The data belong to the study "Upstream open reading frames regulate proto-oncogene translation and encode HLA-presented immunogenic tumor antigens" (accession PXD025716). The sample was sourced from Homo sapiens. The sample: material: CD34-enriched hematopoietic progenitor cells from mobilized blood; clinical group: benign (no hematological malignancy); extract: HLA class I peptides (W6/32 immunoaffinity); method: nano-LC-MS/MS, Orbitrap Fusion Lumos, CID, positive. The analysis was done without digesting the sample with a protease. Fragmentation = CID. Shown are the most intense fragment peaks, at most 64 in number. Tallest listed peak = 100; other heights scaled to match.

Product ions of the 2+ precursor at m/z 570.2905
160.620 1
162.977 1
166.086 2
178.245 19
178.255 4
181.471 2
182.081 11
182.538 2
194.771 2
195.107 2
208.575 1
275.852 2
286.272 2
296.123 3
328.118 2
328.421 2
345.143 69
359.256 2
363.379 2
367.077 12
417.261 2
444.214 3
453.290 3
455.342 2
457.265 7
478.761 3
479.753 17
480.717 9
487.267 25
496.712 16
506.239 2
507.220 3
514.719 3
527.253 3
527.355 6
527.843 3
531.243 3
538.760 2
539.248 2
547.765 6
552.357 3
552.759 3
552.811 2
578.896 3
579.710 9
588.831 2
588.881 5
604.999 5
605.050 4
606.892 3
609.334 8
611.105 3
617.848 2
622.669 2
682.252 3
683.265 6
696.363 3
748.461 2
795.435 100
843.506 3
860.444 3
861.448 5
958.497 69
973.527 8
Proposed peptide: [-17.0265]-QLDRISVYY (99%)
Mods: cyclisation to pyroglutamate on the N-terminus | Chemical formula: C53H78N12O16 | Precursor mass error: +0.5 ppm | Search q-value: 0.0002 | Protein match: Tubulin beta chain (TUBB, P07437) | Measured neutral mass: 1138.566 Da
Fragment annotation: y1 = 182.081, y2 = 345.143, y3 = 444.214, b8++ = 479.753, y4 = 531.243, b5 = 609.334, b6 = 696.363, b7 = 795.435, b8 = 958.497